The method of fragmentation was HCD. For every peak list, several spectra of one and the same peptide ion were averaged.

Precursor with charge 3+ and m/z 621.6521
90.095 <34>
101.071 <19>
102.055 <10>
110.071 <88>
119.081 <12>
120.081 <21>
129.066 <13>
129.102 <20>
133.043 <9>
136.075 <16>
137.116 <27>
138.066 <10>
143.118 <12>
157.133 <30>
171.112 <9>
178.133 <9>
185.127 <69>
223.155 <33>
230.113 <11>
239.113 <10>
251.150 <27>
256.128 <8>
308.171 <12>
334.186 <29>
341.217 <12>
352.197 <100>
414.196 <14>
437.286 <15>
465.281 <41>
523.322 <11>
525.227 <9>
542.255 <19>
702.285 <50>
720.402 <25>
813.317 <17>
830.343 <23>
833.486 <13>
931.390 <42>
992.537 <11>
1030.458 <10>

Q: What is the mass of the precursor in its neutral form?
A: 1861.934 Da. Working: subtract the proton mass 1.00728 from the m/z, then multiply by 3.

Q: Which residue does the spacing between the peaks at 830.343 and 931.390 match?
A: Gap: 101.047 | Match: threonine (T) | Residue mass: 101.048

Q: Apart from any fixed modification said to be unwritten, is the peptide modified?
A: Yes, the following: carbamidomethylation on C12 and a heavy SILAC label on R16.

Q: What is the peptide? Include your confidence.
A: ITHIPTGIVTQC[Carbamidomethyl]QNDR[Label:13C(6)15N(4)] (prob. 0.99)

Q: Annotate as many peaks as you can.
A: 352.197: b(3), 110.071: H immonium, 185.127: y(1), 702.285: y(5), 931.390: y(7), 465.281: b(4), 223.155: HI-CO internal, 334.186: b(3)-H2O, 251.150: HI internal, 720.402: b(7), 830.343: y(6), 101.071: Q immonium, 542.255: y(4), 813.317: y(6)-NH3, 437.286: a(4), 414.196: y(3), 833.486: b(8), 143.118: GI-CO internal, 230.113: TQ internal, 239.113: TH internal, 1030.458: y(8), 171.112: GI internal, 525.227: y(4)-NH3, 133.043: C(cam) immonium, 256.128: PTG internal